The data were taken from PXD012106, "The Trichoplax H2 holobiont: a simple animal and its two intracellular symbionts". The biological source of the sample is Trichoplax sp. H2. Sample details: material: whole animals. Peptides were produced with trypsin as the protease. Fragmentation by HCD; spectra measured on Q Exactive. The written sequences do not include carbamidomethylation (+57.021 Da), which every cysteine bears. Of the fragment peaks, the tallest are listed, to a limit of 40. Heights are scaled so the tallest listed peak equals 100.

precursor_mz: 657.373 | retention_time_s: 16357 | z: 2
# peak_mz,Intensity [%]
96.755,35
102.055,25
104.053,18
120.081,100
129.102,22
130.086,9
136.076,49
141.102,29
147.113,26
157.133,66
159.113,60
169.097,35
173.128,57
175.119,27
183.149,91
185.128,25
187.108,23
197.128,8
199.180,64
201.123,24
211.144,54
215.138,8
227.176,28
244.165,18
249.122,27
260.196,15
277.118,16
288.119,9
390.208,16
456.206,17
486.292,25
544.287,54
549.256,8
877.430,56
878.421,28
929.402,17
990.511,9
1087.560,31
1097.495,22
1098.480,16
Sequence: IIPLFDEPELK
Estimated confidence: 99%
Runners-up: nothing close
PTMs: none; Molecular formula: C63H100N12O18; Share of listed intensity explained: 37%; Bonds covered: 6 of 10; Observed mass: 1312.731 Da; Residues the ladder does not order: F5-E7, P8-E9
Annotated peaks: 102.06 (immonium E), 120.08 (immonium F), 129.10 (y1-H2O), 130.09 (y1-NH3), 147.11 (y1), 199.18 (a2), 227.18 (b2), 260.20 (y2), 486.29 (y4), 544.29 (y9++), 877.43 (y7), 990.51 (y8), 1087.56 (y9)